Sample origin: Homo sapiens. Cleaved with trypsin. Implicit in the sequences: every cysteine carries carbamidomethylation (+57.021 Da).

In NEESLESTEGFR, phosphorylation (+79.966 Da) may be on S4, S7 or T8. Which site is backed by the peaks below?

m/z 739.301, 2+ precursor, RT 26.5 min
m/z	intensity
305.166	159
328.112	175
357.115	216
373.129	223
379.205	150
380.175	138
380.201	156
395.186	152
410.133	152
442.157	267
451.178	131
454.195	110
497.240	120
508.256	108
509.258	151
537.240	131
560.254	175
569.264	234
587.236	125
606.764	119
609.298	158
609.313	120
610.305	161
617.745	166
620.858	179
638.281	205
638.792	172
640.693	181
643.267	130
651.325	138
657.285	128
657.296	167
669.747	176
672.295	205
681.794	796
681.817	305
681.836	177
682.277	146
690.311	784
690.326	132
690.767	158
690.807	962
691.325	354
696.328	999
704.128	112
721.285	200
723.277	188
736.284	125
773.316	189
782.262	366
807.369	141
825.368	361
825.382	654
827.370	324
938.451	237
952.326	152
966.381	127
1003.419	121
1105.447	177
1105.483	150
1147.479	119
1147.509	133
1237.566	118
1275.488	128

So it is S4: NEES[+79.9663]LESTEGFR. S4 accounts for y6 at 696.328, b6 at 782.262 and y7 at 825.368, which S7 cannot do. Judged by y6 at 696.328, b6 at 782.262 and y7 at 825.368, the fit is to S4 and not to T8.

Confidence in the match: 0.99
Annotated peaks: 379.205 y3; 508.256 y4; 609.298 y5; 696.328 y6; 825.368 y7; 938.451 y8; 1105.447 y9; 617.745 y10++; 682.277 y11++; 373.129 b3; 782.262 b6; 305.166 y2-NH3; 807.369 y7-H2O; 442.157 b4-H3PO4; 952.326 b8-H2O; 690.311 precursor-H3PO4++; 690.807 precursor-H3PO4++ 13C